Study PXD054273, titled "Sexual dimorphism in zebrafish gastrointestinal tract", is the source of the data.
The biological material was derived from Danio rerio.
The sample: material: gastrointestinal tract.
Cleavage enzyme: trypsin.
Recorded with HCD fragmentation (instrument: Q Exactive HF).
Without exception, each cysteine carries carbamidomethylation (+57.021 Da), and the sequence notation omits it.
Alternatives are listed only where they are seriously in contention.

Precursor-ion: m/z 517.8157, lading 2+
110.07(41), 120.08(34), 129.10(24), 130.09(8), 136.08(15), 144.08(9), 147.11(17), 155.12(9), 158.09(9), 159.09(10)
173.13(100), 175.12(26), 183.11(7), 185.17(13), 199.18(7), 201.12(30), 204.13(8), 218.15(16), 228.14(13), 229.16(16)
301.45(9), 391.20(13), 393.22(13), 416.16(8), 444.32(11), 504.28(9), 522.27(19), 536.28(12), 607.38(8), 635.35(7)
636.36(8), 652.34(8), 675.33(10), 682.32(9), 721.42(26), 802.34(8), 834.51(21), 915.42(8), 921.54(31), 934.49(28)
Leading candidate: LSLNYLIAK, 99%
Modified residues: none; Monoisotopic mass: 1033.6172 Da; Error: -0.3 ppm; Bond coverage: 7 of 8; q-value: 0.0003; Observed mass: 1033.617 Da; Order not fixed by the main ion series: none
Interpreted peaks:
a2: 173.13
y8: 921.54
b2: 201.12
y6: 721.42
y1-H2O: 129.10
y7: 834.51
y1: 147.11
y2: 218.15
imm Y: 136.08
int(LN): 228.14
int(LNY): 391.20
y4: 444.32
int(LNYL): 504.28
y1-NH3: 130.09
y5: 607.38
b2-H2O: 183.11
Likely co-fragmented peptide: SIYDHGELLEFAR/3 at m/z 517.26, with y1 175.12, y3 393.22, y4 522.27, y5 635.35, b7 802.34, b8 915.42, y8 934.49